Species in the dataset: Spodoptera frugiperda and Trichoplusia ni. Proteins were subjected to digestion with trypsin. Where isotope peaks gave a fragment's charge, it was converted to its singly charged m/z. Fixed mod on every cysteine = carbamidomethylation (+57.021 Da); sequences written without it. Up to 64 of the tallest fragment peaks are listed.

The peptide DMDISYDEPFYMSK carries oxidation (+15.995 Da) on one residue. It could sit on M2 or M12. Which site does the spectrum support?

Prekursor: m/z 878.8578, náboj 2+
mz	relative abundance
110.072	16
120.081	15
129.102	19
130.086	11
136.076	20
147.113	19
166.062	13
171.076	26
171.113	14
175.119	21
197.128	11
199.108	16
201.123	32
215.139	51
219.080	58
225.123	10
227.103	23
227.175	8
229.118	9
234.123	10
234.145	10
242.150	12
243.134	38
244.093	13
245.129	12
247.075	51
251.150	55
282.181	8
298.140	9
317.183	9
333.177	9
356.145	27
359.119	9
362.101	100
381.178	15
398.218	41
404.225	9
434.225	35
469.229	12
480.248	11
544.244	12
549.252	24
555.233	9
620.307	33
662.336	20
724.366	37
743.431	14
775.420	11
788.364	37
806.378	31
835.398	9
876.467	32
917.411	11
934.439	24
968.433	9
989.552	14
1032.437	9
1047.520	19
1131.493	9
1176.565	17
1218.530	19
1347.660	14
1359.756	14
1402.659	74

The site is M12: DMDISYDEPFYM(ox)SK. Ion evidence (b2 at 247.075, b3 at 362.101 and y6 at 788.364) fits M12, not M2.

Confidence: 99%
Annotated peaks:
120.081 → immonium F
129.102 → y1-H2O
130.086 → y1-NH3
136.076 → immonium Y
147.113 → y1
219.080 → a2
234.145 → y2
247.075 → b2
317.183 → y3-CH4SO
362.101 → b3
381.178 → y3
480.248 → y4-CH4SO
544.244 → y4
724.366 → y6-CH4SO
788.364 → y6
917.411 → y7
968.433 → y8-CH4SO
1032.437 → y8
1131.493 → y9-CH4SO
1218.530 → y10-CH4SO